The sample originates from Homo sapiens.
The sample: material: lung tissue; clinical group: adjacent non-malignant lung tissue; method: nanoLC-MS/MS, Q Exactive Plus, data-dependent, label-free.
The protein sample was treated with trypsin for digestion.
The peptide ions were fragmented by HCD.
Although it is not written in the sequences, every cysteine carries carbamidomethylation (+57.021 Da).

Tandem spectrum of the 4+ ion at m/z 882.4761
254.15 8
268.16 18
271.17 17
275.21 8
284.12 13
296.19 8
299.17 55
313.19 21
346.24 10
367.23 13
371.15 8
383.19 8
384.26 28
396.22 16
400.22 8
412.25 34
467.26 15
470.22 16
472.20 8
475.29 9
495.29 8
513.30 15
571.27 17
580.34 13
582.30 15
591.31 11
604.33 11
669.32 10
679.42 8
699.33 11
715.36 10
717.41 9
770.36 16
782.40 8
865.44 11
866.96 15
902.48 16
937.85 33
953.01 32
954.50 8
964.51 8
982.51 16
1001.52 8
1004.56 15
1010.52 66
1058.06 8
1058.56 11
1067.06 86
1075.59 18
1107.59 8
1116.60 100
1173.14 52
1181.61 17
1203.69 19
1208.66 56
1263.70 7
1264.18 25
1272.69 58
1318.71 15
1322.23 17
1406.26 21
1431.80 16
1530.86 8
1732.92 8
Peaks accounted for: 275.21 = y2, 346.24 = y3, 475.29 = y4, 604.33 = y5, 717.41 = y6, 1004.56 = y9, 1075.59 = y10, 1203.69 = y11, 1318.71 = y12, 1431.80 = y13, 1530.86 = y14, 1732.92 = y16, 866.96 = y16^2, 902.48 = y17^2, 953.01 = y18^2, 1010.52 = y19^2, 1067.06 = y20^2, 1116.60 = y21^2, 1173.14 = y22^2, 1208.66 = y23^2, 1272.69 = y24^2, 1322.23 = y25^2, 1406.26 = y27^2, 937.85 = y27^3, 299.17 = b4, 412.25 = b5, 513.30 = b6, 715.36 = b8, 982.51 = b11, 1181.61 = b13, 1058.56 = y10-17, 1001.52 = y19-18^2, 1058.06 = y20-18^2, 1107.59 = y21-18^2, 1264.18 = y24-17^2, 495.29 = b6-18, 865.44 = b10-18, 964.51 = b11-18, 271.17 = a4, 384.26 = a5, 268.16 = internal-PAV, 284.12 = internal-DPA, 313.19 = internal-QAI, 371.15 = internal-SDPA, 383.19 = internal-DPAV, 396.22 = internal-PAVQ, 467.26 = internal-PAVQA, 580.34 = internal-PAVQAI
Peptide call: GVAALTSDPAVQAIVLDTASDVLDKASSLIEEAKK picked at isotope +1 - very likely
PTMs: none; Elemental formula: C153H261N39O55; Monoisotopic mass: 3524.8825 Da; Matched intensity: 86%; Cleavages seen: 25 of 34; Order not shown by the fragments: G1-A4, S7-D8, P9-A10, S20-D21, S27-L29